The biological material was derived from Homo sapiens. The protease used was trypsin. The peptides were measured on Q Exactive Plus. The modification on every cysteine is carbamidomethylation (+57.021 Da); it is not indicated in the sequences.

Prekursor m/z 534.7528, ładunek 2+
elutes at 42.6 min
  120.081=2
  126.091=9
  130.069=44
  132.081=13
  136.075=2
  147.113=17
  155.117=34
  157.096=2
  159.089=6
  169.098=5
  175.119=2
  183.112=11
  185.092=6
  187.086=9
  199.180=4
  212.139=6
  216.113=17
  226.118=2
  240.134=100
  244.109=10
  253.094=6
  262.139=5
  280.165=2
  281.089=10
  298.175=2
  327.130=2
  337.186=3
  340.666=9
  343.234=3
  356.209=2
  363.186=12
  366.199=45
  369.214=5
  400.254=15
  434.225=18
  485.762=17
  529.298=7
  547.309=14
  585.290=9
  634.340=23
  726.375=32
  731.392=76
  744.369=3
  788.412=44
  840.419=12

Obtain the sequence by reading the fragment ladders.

The precursor appears at m/z 534.7528 with charge 2+; its neutral mass is 1067.491 Da.

y series, read from the C-terminus, beginning at water plus a proton (19.018):
y1 147.113: +128.095 = K
y2 262.139: +115.026 = D
y3 363.186: +101.047 = T
y4 434.225: +71.039 = A
y5 547.309: +113.084 = L/I
y6 634.340: +87.031 = S
y7 731.392: +97.052 = P
y8 788.412: +57.020 = G
Beyond the last y ion, up to the whole peptide (MH+): 280.09 = a gap of unknown composition

Together the steps give [280.09 Da]GPSLATDK, with each open stretch written as its mass. L = Leu or Ile.

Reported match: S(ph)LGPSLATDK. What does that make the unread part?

S(ph)L weighs 280.082, for the gap of 280.09.
Calculated mass 1067.490 Da; observed 1067.491 Da.

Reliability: secure
Peak labels: 147.113 y1, 262.139 y2, 363.186 y3, 434.225 y4, 547.309 y5, 634.340 y6, 731.392 y7, 366.199 y7++, 788.412 y8, 281.089 b2, 529.298 y5-H2O, 183.112 b2-H3PO4, 240.134 b3-H3PO4, 337.186 b4-H3PO4, 253.094 a2, 485.762 p-H3PO4++, 157.096 internal-PS-CO, 185.092 internal-PS, 280.165 internal-PSL-H2O, 298.175 internal-PSL, 369.214 internal-PSLA, 585.290 internal-PSLATD